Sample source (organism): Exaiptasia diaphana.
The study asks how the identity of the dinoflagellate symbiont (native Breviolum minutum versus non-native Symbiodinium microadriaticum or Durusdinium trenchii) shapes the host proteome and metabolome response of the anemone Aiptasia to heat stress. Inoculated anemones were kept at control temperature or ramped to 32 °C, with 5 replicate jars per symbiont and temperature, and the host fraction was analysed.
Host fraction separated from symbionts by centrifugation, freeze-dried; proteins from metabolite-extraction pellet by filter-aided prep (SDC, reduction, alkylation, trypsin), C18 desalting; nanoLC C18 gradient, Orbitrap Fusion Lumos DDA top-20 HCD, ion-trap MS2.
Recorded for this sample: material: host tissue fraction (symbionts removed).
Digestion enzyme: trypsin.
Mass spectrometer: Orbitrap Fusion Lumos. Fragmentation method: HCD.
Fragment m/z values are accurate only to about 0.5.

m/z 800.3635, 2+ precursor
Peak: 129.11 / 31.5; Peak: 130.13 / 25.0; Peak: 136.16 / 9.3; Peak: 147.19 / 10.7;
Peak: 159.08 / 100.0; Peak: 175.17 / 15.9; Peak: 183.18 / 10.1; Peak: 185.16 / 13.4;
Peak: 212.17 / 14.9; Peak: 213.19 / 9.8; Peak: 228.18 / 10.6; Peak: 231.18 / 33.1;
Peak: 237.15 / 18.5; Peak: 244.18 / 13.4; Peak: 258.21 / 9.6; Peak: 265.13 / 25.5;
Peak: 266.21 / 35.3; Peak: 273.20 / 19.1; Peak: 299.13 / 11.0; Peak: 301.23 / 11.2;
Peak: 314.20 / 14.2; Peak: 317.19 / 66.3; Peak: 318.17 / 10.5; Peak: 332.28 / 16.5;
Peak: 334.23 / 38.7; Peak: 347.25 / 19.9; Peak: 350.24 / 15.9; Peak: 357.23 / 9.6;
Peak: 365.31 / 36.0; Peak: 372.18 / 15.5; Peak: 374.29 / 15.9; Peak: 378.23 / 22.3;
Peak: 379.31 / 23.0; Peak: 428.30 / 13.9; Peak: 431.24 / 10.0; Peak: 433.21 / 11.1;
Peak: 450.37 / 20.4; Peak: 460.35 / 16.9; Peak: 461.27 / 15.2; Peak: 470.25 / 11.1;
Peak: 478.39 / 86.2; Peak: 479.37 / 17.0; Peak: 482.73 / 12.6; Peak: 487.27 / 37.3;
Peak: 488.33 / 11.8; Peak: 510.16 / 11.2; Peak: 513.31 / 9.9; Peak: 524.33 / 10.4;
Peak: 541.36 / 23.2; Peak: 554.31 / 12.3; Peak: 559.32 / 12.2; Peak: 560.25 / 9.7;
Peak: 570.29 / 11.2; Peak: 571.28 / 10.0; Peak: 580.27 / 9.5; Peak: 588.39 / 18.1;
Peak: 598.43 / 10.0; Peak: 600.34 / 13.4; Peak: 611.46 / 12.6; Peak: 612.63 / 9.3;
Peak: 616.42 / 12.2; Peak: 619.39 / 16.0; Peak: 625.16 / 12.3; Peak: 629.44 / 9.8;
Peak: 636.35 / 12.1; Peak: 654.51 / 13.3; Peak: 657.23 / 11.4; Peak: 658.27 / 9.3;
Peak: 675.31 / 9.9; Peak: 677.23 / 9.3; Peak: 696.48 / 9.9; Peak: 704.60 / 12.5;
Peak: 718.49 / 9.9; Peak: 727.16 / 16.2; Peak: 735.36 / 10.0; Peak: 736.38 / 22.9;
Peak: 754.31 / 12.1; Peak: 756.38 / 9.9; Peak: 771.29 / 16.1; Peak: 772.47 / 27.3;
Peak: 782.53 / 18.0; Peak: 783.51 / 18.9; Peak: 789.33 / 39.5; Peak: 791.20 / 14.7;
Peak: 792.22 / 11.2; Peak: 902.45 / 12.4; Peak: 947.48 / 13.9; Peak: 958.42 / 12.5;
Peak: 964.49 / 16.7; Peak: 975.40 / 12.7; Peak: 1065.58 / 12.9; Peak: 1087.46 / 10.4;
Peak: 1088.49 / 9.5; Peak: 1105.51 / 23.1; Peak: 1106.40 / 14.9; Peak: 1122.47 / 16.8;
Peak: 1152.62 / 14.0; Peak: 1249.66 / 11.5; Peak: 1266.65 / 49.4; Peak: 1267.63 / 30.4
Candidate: KHVLPNC[+57.0215]DTSNWE, confident
Mods: carbamidomethylation on C7
Precursor error: -1.4 ppm
Explained intensity: 36%
Bond coverage: 8 of 12
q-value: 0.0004
Observed mass: 1598.712 Da
Assignments:
159.08	Imm-W
478.39	b4
317.19	y2-NH3
1266.65	b11
334.23	y2
365.31	b3
266.21	b2
1267.63	b11 iso1
736.38	y12++
450.37	a4
347.25	b3-H2O
479.37	b4 iso1
460.35	b4-H2O
1122.47	y9
964.49	b8
1152.62	b10
947.48	b8-NH3
1065.58	b9
636.35	y5
1249.66	b11-NH3
431.24	y3-NH3